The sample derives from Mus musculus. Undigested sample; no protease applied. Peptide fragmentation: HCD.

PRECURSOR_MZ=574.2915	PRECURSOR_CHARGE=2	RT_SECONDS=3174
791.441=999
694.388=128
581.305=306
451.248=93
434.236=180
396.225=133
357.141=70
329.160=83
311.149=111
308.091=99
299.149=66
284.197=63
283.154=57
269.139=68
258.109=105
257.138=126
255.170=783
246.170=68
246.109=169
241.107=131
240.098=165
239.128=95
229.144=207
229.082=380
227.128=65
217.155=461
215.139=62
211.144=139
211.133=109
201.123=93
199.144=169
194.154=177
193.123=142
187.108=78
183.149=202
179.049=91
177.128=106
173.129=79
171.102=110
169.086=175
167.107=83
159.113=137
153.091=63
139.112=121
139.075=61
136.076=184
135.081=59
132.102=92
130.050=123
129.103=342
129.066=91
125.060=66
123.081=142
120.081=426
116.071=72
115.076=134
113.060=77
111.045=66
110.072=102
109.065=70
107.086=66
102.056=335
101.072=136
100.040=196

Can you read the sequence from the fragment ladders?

The uncharged mass of the precursor at m/z 574.2915 (2+) is 1146.568 Da.

Here is the y series, read from the C-terminus and starting from water plus a proton (19.018):
y 434.236: +415.218 = a stretch of undetermined residues
y 581.305: +147.069 = F
y 694.388: +113.083 = L/I
y 791.441: +97.053 = P
MH+ - last y ion: 356.13 = a stretch of undetermined residues

Start at 1.007 (a proton) and follow the b series from the N-terminus:
b1 100.040: +99.033 = G with the terminal +42.01
b2 229.082: +129.042 = E
b3 357.141: +128.059 = Q

These singly charged ions give only part of the sequence: [+42.0106]-GEQPLF[gap 415.218]. Any L could be I.

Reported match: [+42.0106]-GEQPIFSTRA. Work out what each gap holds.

415.218 Da is STRA, whose residues add up to 415.218.
Peptide mass: 1146.567 Da (calculated).

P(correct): 0.99
Assignments:
| m/z | ion |
|---|---|
| 434.236 | y(4) |
| 581.305 | y(5) |
| 694.388 | y(6) |
| 791.441 | y(7) |
| 396.225 | y(7)++ |
| 100.040 | b(1) |
| 229.082 | b(2) |
| 357.141 | b(3) |
| 451.248 | y(8)-H2O++ |
| 101.072 | Q immonium |
| 102.056 | E immonium |
| 120.081 | F immonium |